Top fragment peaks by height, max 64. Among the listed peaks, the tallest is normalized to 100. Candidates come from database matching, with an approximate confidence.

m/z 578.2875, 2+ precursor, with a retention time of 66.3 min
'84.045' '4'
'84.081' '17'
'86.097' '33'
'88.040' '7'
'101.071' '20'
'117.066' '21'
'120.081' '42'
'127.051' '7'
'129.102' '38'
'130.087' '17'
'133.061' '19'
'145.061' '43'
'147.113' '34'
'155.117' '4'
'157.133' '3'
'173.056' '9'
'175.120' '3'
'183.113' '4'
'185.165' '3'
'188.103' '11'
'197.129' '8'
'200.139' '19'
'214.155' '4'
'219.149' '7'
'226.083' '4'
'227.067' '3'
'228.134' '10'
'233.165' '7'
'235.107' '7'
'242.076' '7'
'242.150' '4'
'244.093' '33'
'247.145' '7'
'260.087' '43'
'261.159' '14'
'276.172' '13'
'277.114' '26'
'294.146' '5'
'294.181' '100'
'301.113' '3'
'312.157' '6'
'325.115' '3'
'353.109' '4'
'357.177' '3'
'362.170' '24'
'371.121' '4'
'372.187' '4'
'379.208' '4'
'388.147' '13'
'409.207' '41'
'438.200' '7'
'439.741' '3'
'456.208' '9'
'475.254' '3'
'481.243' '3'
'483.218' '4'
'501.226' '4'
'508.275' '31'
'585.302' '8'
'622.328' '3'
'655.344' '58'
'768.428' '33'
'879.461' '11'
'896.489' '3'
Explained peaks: y1 (147.113); y2 (294.181); y3 (409.207); y4 (508.275); y5 (655.344); y6 (768.428); y7 (896.489); b2 (145.061); b3 (260.087); b4 (388.147); b5 (501.226); y1-H2O (129.102); y1-NH3 (130.087); y2-H2O (276.172); y7-NH3 (879.461); y7-H2O^2+ (439.741); b2-H2O (127.051); b3-H2O (242.076); b4-NH3 (371.121); b5-H2O (483.218); a2 (117.066); int GD (173.056); int QL-CO (214.155); int FV-CO (219.149); int LF-CO (233.165); int QL (242.150); int DQ (244.093); int FV (247.145); int LF (261.159); int GDQ (301.113); int DQL (357.177); int FVD (362.170); int LFVD (475.254); immonium Q-NH3 (84.045); immonium K-NH3 (84.081); immonium L/I (86.097); immonium D (88.040); immonium Q (101.071); immonium F (120.081)
Peptide: SGDQLFVDFK, probability 99%
Modified residues: none
Molecular formula: C53H78N12O17
Calculated monoisotopic mass: 1154.5608 Da
Share of listed intensity explained: 81%
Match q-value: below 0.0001
From protein: Ankyrin (DPMN_032705, A0A9D4RI74)
Location: 411-420
Precursor neutral mass: 1154.560 Da
Stretches of unproven order: S1-G2

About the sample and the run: Sample from Dreissena polymorpha. Enzymatic digestion was performed using trypsin. Instrument for these spectra: Q Exactive.